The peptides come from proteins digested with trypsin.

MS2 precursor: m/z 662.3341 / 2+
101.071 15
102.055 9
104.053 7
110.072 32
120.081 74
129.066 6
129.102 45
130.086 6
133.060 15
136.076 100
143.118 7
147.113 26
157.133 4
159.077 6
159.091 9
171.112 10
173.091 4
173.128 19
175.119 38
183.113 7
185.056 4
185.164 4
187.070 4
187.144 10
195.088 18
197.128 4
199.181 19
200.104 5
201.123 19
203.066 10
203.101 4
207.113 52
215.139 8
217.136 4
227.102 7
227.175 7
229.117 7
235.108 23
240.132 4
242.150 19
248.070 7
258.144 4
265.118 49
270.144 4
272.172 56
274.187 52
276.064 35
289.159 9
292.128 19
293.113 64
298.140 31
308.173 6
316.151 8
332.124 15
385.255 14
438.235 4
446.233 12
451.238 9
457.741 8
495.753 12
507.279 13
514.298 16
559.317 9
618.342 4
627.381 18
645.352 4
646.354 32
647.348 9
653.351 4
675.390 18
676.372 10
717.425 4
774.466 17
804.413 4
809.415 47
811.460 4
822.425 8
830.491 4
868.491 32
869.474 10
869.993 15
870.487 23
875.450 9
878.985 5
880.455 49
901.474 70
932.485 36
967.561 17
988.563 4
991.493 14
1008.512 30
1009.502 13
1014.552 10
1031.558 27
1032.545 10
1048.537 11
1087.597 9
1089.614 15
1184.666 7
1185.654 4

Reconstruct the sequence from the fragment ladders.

The precursor at m/z 662.3341 with charge 2+ has a neutral mass of 1322.654 Da.

From the C-terminus, the y series, with water plus one proton (19.018) as its origin:
y1 175.119: +156.101 = R
y2 274.187: +99.068 = V
y4 446.233: +172.046 = possibly D + G
y5 559.317: +113.084 = L/I
y6 646.354: +87.037 = S
y7 809.415: +163.061 = Y
y8 880.455: +71.040 = A
y9 1008.512: +128.057 = Q
MH+ exceeds the last y ion by 315.15, corresponding to an unresolved gap

b ions, from the N-terminus, starting at a proton (1.007):
b2 203.066: +202.059 = possibly A + M, or D + S
b3 316.151: +113.085 = L/I

From these steps alone: (202.059 Da)LQAYSL(172.046 Da)VR. Mass does not tell L from I, so L stands for either.

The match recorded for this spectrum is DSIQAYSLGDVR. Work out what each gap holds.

202.059 Da is DS, whose residues add up to 202.059.
172.046 Da is GD, whose residues add up to 172.048.
Total: 1322.647 Da calculated, 1322.654 Da from the precursor.

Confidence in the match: 0.99
Fragment ions: 136.076 imm(Y), 274.187 y2, 880.455 y8, 809.415 y7, 175.119 y1, 646.354 y6, 298.140 b3-18, 1008.512 y9, 101.071 imm(Q), 991.493 y9-17, 446.233 y4, 495.753 y9-18^2+, 203.066 b2, 559.317 y5, 316.151 b3, 258.144 internal-SLG, 240.132 internal-SLG-18, 185.056 b2-18